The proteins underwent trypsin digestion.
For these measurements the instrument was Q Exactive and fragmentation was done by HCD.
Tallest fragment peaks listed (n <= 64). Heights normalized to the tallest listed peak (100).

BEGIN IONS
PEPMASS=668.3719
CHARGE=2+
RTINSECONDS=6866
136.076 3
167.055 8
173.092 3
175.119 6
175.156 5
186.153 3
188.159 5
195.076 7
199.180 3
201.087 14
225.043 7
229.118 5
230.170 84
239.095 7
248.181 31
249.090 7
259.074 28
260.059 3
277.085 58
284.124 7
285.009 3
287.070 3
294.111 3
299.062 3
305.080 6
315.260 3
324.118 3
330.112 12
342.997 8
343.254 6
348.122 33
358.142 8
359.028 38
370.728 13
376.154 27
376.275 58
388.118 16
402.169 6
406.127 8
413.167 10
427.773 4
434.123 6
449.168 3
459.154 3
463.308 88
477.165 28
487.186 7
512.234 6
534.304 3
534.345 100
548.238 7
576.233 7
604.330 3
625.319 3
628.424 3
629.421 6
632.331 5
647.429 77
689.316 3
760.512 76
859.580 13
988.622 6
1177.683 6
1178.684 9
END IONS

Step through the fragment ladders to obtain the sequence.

The precursor sits at m/z 668.3719 with charge 2+, so the neutral mass is 1334.729 Da.

Here is the y series, read from the C-terminus and starting from water plus a proton (19.018):
y1 376.275: +357.257 = K(+229.16)
y2 463.308: +87.033 = S
y3 534.345: +71.037 = A
y4 647.429: +113.084 = L/I
y5 760.512: +113.083 = L/I
y6 859.580: +99.068 = V
y7 988.622: +129.042 = E
Delta mass, final y ion to intact peptide (MH+): 347.11 = a gap that this step does not resolve

b ladder from the N-terminus, baseline proton = 1.007:
b2 201.087: +200.080 = a gap that fits A + E (order open)
b3 348.122: +147.035 = M(+15.99)
b4 477.165: +129.043 = E
b5 576.233: +99.068 = V
b6 689.316: +113.083 = L/I

The steps fix (200.080 Da)M(ox)EVLLASK(tmt), where a mass stands for residues that they leave open. Leu and Ile weigh the same, so both are written L.

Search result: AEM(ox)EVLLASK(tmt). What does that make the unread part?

AE weighs 200.080, for the gap of 200.080.
Total: 1334.732 Da calculated, 1334.729 Da from the precursor.

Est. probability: 0.99
Peak identities: 173.092 a2+ | 201.087 b2+ | 229.118 internal EV | 230.170 tag ion | 249.090 internal EM(ox)-CO | 259.074 internal EM(ox)-H2O | 277.085 internal EM(ox) | 284.124 b3-CH4SO+ | 330.112 b3-H2O+ | 348.122 b3+ | 358.142 internal M(ox)EV-H2O | 376.154 internal M(ox)EV | 376.275 y1+ | 388.118 internal EM(ox)E-H2O | 406.127 internal EM(ox)E | 413.167 b4-CH4SO+ | 449.168 a4+ | 459.154 b4-H2O+ | 463.308 y2+ | 477.165 b4+ | 512.234 b5-CH4SO+ | 534.345 y3+ | 548.238 a5+ | 576.233 b5+ | 625.319 b6-CH4SO+ | 629.421 y4-H2O+ | 647.429 y4+ | 689.316 b6+ | 760.512 y5+ | 859.580 y6+ | 988.622 y7+